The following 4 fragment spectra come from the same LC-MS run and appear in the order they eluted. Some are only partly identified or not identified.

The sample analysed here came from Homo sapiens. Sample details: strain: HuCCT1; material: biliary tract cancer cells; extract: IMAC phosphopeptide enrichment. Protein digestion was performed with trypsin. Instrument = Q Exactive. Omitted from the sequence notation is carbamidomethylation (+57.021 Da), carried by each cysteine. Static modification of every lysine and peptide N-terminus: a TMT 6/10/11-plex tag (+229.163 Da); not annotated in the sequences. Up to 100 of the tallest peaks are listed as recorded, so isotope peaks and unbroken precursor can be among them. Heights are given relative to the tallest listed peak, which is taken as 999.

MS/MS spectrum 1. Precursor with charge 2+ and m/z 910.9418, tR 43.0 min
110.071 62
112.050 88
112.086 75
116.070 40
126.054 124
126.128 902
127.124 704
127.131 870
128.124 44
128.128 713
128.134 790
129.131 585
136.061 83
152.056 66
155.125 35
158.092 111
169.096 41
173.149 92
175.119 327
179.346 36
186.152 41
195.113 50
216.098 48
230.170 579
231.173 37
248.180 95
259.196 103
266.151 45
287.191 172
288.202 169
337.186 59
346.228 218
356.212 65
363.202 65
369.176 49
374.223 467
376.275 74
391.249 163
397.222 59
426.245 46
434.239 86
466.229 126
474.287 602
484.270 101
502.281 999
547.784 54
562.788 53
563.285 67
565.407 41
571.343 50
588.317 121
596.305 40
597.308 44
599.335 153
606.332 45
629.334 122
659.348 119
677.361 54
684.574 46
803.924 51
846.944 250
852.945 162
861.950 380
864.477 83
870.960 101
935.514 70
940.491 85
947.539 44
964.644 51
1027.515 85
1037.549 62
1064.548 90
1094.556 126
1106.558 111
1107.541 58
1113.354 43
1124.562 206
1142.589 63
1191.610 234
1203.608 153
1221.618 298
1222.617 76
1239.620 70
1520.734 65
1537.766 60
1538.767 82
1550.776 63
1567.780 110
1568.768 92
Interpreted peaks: 502.281 [b3], 126.128 [tag reporter], 127.131 [tag reporter], 128.134 [tag reporter], 128.128 [tag reporter], 127.124 [tag reporter], 474.287 [a3], 129.131 [tag reporter], 230.170 [cleaved tag], 374.223 [b2], 861.950 [parent-98^2], 175.119 [y1], 1221.618 [y12-98], 346.228 [a2], 1124.562 [y11-98], 287.191 [b1], 288.202 [y2], 599.335 [b4], 466.229 [internal-PPAAE], 659.348 [y6-98], 158.092 [y1-17], 259.196 [a1], 484.270 [b3-18], 1064.548 [b9], 434.239 [internal-PPPAA], 1027.515 [y10-98], 864.477 [b7], 1222.617 [y12-98 isotope], 112.086 [immonium R-17], 935.514 [b8], 563.285 [internal-PPPAAE], 363.202 [internal-PPPA], 356.212 [b2-18], 337.186 [internal-PPAA], 562.788 [y11-98^2], 195.113 [internal-PP], 571.343 [a4], 369.176 [internal-PAAE], 216.098 [internal-SQ], 266.151 [internal-PPA], 128.124 [tag reporter], 169.096 [internal-PA], 231.173 [cleaved tag isotope]
ID: GSQPPPAAESQSS(+79.97)LR, weak, 55% or GSQPPPAAES(+79.97)QSSLR, very weak, 25% or GSQPPPAAESQS(+79.97)SLR, very weak, 20%

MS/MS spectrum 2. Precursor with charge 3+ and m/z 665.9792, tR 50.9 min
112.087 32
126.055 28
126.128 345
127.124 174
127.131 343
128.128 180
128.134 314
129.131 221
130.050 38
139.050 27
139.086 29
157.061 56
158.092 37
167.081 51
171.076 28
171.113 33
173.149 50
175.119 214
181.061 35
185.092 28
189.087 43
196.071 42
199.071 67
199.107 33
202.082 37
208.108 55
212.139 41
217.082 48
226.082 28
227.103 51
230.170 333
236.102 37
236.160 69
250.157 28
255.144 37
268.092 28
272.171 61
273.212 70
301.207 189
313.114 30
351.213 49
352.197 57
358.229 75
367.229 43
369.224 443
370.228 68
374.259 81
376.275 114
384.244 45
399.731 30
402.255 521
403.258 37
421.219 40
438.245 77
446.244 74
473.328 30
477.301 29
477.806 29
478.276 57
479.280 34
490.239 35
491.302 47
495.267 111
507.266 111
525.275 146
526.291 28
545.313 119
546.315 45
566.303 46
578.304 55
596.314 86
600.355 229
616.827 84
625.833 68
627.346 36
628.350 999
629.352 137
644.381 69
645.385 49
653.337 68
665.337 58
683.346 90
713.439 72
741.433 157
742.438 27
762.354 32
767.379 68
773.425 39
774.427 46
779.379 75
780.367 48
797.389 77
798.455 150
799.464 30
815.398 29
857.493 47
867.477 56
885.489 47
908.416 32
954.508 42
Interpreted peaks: 628.350 [b4], 402.255 [b2], 369.224 [y3], 126.128 [tag reporter], 127.131 [tag reporter], 230.170 [cleaved tag], 128.134 [tag reporter], 600.355 [a4], 129.131 [tag reporter], 175.119 [y1], 301.207 [b1], 128.128 [tag reporter], 127.124 [tag reporter], 741.433 [b5], 798.455 [b6], 525.275 [y5-98], 629.352 [b4 isotope], 683.346 [y7-98], 596.314 [y6-98], 374.259 [a2], 438.245 [y4-98], 797.389 [y8-98], 713.439 [a5], 273.212 [a1], 370.228 [y3 isotope], 199.071 [internal-SE-18], 272.171 [y2], 352.197 [y3-17], 867.477 [b7-18], 227.103 [internal-PE], 351.213 [y3-18], 217.082 [internal-SE], 857.493 [a7], 885.489 [b7], 384.244 [b2-18], 189.087 [internal-SE-28], 954.508 [b8-18], 158.092 [y1-17], 255.144 [y2-17], 202.082 [internal-NS], 403.258 [b2 isotope], 199.107 [internal-TP], 171.113 [internal-LG], 112.087 [immonium R-17], 799.464 [b6 isotope], 742.438 [b5 isotope]
ID: ATPELGSSENSASS(+79.97)PPR, very strong, 98%

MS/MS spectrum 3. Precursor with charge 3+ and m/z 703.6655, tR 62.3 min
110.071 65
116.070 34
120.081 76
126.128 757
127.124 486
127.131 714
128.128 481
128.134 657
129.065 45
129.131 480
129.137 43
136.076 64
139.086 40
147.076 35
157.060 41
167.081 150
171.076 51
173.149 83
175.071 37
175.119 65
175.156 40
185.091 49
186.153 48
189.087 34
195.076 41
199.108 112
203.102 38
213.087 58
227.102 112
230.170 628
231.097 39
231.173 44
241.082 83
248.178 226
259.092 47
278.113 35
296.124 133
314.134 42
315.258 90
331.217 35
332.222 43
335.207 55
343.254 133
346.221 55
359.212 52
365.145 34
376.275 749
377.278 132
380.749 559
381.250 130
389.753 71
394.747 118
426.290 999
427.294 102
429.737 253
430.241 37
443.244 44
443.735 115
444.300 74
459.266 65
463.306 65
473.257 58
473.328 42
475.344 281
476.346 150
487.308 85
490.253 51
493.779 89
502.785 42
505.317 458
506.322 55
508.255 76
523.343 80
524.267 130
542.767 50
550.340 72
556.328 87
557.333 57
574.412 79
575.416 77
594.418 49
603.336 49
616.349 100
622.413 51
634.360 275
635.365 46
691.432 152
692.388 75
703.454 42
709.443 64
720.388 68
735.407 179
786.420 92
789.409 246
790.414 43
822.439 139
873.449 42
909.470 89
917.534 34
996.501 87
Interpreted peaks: 426.290 [b2-98], 126.128 [tag reporter], 376.275 [y1], 127.131 [tag reporter], 128.134 [tag reporter], 230.170 [cleaved tag], 127.124 [tag reporter], 128.128 [tag reporter], 129.131 [tag reporter], 505.317 [y2], 634.360 [y3], 789.409 [b5-98], 735.407 [y4], 822.439 [y5], 296.124 [internal-PES-18], 343.254 [b1], 377.278 [y1 isotope], 524.267 [b2], 427.294 [b2-98 isotope], 616.349 [y3-18], 315.258 [a1], 909.470 [y6], 996.501 [y7], 487.308 [y2-18], 523.343 [b3-98], 720.388 [b4], 506.322 [y2 isotope], 622.413 [b4-98], 635.365 [y3 isotope], 231.173 [cleaved tag isotope], 129.137 [tag reporter], 790.414 [b5-98 isotope], 314.134 [internal-PES]
ID: LT(+79.97)PVS(+79.97)PESSSTEEK, very strong, 99%

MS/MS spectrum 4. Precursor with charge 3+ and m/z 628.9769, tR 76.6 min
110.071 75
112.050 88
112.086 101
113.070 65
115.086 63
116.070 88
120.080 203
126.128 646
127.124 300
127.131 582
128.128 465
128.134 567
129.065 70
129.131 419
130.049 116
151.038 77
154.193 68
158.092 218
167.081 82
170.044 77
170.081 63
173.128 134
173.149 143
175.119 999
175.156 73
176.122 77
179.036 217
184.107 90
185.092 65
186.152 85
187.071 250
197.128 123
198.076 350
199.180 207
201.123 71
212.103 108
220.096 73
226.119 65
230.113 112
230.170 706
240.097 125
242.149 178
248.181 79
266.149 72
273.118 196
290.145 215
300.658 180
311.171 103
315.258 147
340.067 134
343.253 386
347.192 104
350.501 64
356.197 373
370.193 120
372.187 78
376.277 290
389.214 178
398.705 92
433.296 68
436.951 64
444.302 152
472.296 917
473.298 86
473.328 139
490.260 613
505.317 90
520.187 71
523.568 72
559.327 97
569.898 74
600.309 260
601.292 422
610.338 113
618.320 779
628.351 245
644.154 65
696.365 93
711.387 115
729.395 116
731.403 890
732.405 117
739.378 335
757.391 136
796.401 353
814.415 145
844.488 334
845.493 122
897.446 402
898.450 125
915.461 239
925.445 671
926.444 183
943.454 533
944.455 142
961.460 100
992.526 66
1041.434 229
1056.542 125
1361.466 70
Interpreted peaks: 175.119 [y1], 472.296 [b2], 731.403 [y6], 618.320 [y5], 230.170 [cleaved tag], 126.128 [tag reporter], 490.260 [y4], 127.131 [tag reporter], 128.134 [tag reporter], 943.454 [b7-98], 128.128 [tag reporter], 601.292 [y5-17], 129.131 [tag reporter], 343.253 [b1], 844.488 [y7], 127.124 [tag reporter], 600.309 [y5-18], 187.071 [internal-EG], 1041.434 [b7], 158.092 [y1-17], 290.145 [y2], 273.118 [y2-17], 300.658 [y5-18^2], 389.214 [y3], 242.149 [internal-IQ], 444.302 [a2], 315.258 [a1], 814.415 [b6-98], 944.455 [b7-98 isotope], 757.391 [b5-98], 173.128 [internal-TV-28], 1056.542 [b8-98], 845.493 [y7 isotope], 732.405 [y6 isotope], 230.113 [internal-QT], 212.103 [internal-QT-18], 112.086 [immonium R-17], 559.327 [b3], 473.298 [b2 isotope], 372.187 [y3-17], 176.122 [y1 isotope], 201.123 [internal-TV]
ID: LESS(+79.97)EGEIIQTVDR, strong, 95%